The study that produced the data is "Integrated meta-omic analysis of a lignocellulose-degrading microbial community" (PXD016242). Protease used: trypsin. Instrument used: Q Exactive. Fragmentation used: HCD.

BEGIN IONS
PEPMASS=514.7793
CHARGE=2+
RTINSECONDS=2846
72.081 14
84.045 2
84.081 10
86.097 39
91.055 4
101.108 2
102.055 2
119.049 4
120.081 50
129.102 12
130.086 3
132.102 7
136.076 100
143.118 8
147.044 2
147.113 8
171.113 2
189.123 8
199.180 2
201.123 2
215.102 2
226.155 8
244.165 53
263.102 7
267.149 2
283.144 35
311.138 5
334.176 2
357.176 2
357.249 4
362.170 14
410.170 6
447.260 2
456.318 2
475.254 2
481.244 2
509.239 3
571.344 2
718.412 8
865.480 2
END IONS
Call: YFFDVIPK
How sure: 70%
Could also be: YFFDVLPK, probability 30%
These differ only by I and L, which have the same mass.
Explained peaks for the leading candidate:
ion	m/z
y1	147.113
y2	244.165
y3	357.249
y4	456.318
y5	571.344
y6	718.412
y7	865.480
b2	311.138
y1-H2O	129.102
y1-NH3	130.086
y2-H2O	226.155
a2	283.144
internal DV	215.102
internal FD	263.102
internal FDV	362.170
internal FFD	410.170
internal FDVI	475.254
internal FFDV	509.239
V immonium	72.081
K-NH3 immonium	84.081
L/I immonium	86.097
K immonium	101.108
F immonium	120.081
Y immonium	136.076